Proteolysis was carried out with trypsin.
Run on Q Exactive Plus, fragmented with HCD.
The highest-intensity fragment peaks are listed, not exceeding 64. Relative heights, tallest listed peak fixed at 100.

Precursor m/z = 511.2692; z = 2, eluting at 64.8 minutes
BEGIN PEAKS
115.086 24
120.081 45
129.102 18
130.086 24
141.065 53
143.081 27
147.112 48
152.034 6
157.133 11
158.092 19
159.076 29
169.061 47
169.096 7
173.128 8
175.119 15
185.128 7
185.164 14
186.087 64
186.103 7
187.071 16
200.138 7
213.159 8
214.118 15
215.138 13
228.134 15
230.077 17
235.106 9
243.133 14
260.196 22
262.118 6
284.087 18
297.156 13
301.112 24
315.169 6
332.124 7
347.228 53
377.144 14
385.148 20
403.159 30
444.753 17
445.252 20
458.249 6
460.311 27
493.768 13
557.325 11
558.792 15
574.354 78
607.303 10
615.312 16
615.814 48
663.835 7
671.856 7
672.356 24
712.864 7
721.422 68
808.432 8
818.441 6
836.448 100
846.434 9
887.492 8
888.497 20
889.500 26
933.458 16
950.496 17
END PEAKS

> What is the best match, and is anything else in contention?
ANDFNLSLK
P(correct): 99%

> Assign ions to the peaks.
- 120.08: F immonium
- 129.10: y1-H2O
- 130.09: y1-NH3
- 147.11: y1
- 158.09: a2
- 169.06: b2-NH3
- 186.09: b2
- 200.14: int. NL-CO
- 228.13: int. NL
- 230.08: int. ND
- 260.20: y2
- 262.12: int. FN
- 284.09: b3-NH3
- 301.11: b3
- 347.23: y3
- 377.14: int. NDF
- 460.31: y4
- 557.33: y5-NH3
- 574.35: y5
- 721.42: y6
- 818.44: y7-H2O
- 836.45: y7
- 933.46: y8-NH3
- 950.50: y8

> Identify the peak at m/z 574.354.
The ion y5 gives the peak at m/z 574.354; it corresponds to the last 5 residues (NLSLK), charge 1+.

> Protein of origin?
Legume lectin domain-containing protein (AXG93_4751s1310, A0A176VE99), residues 27 to 35 (not unique: other genes encoding it, 1).

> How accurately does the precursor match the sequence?
Since the calculated m/z is 511.2693, the error works out to -0.2 ppm.

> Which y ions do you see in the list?
y1, y2, y3, y4, y5, y6, y7 and y8.